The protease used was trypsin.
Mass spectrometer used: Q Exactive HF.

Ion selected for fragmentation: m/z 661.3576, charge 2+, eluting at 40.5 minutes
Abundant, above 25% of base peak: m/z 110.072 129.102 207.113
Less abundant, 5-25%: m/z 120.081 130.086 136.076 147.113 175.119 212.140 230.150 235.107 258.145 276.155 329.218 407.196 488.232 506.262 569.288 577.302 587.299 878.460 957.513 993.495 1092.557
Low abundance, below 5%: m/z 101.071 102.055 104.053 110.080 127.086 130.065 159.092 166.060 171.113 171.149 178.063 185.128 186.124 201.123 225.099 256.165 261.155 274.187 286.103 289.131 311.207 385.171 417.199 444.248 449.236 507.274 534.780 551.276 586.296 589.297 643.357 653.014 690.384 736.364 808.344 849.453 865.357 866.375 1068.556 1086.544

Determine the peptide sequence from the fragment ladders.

The precursor sits at m/z 661.3576 with charge 2+, so the neutral mass is 1320.701 Da.

y ions: C-terminus first, starting mass water plus a proton (19.018):
y1 147.113: +128.095 = K
y2 276.155: +129.042 = E
y3 407.196: +131.041 = M
y4 506.262: +99.066 = V
y5 577.302: +71.040 = A
y6 690.384: +113.082 = L/I
y8 878.460: +188.076 = possibly G + M, or S + T
y9 993.495: +115.035 = D
y10 1092.557: +99.062 = V
MH+ minus the last y ion: 229.15 = possibly K + T

From the N-terminus, the b series, with one proton (1.007) as its origin:
b2 230.150: +229.143 = possibly K + T
b3 329.218: +99.068 = V
b4 444.248: +115.030 = D

Result: [gap 229.143]VD[gap 188.076]LAVMEK, incomplete where a mass is shown. I and L are not distinguished.

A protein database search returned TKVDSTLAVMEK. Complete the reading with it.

Gap 229.143 -> TK (229.143)
Gap 188.076 -> ST (188.080)
Calculated mass 1320.696 Da; observed 1320.701 Da.

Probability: 0.99
Labelled peaks: y1 +K 147.113, y2 +E 276.155, y3 +M 407.196, y4 +V 506.262, y5 +A 577.302, y6 +L 690.384, y8 +ST 878.460, y9 +D 993.495, y10 +V 1092.557, b2 +TK 230.150, b3 +V 329.218, b4 +D 444.248, y1-18 129.102, y1-17 130.086, y2-18 258.145, b2-18 212.140, b3-18 311.207, internal-DSTL 417.199, immonium E 102.055, immonium M 104.053